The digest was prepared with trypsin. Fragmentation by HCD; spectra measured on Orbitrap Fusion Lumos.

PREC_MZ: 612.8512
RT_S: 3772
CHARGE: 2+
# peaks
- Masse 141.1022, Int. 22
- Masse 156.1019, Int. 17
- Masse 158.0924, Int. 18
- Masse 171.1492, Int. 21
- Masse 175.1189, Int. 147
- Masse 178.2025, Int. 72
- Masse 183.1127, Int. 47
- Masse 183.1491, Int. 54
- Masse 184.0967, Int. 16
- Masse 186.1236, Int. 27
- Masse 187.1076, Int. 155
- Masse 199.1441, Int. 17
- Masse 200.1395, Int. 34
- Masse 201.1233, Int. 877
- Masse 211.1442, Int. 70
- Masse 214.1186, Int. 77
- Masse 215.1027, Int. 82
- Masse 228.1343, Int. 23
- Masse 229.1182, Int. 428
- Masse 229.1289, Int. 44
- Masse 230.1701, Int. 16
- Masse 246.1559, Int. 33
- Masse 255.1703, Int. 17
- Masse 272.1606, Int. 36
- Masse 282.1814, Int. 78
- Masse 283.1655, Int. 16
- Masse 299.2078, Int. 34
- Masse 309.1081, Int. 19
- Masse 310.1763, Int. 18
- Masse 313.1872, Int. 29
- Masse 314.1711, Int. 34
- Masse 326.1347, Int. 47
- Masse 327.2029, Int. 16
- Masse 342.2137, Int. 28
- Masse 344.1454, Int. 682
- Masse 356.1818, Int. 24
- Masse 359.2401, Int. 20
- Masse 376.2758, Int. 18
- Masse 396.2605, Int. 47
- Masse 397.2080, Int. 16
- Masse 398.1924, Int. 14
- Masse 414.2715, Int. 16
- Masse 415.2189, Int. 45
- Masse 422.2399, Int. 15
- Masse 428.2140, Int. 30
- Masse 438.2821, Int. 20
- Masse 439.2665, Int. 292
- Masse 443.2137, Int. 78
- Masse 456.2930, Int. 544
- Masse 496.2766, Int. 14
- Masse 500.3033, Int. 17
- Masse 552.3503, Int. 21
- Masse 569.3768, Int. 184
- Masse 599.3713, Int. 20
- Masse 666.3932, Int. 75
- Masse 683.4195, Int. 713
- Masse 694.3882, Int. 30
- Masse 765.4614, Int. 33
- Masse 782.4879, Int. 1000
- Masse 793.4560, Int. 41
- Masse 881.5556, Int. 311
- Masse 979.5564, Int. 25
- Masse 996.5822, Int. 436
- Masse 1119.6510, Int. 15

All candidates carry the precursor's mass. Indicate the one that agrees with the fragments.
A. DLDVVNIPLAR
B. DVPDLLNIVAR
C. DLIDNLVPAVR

A fits best.

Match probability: 99%
Identified fragments: y1-NH3 (158.0924), VV-CO internal (171.1492), y1 (175.1189), IP-CO internal (183.1491), VN-CO internal (186.1236), DV-CO internal (187.1076), VV internal (199.1441), NI-CO internal (200.1395), a2 (201.1233), IP internal (211.1442), VN internal (214.1186), DV internal (215.1027), NI internal (228.1343), b2 (229.1182), y2-NH3 (229.1289), y2 (246.1559), PLA internal (282.1814), VVN internal (313.1872), DVV internal (314.1711), b3-H2O (326.1347), VNI internal (327.2029), y6 2+ (342.2137), b3 (344.1454), y3 (359.2401), a4 (415.2189), DVVN internal (428.2140), y4-H2O (438.2821), y4-NH3 (439.2665), b4 (443.2137), y4 (456.2930), y5-NH3 (552.3503), y5 (569.3768), y6-NH3 (666.3932), y6 (683.4195), y7-NH3 (765.4614), y7 (782.4879), y8 (881.5556), y9 (996.5822)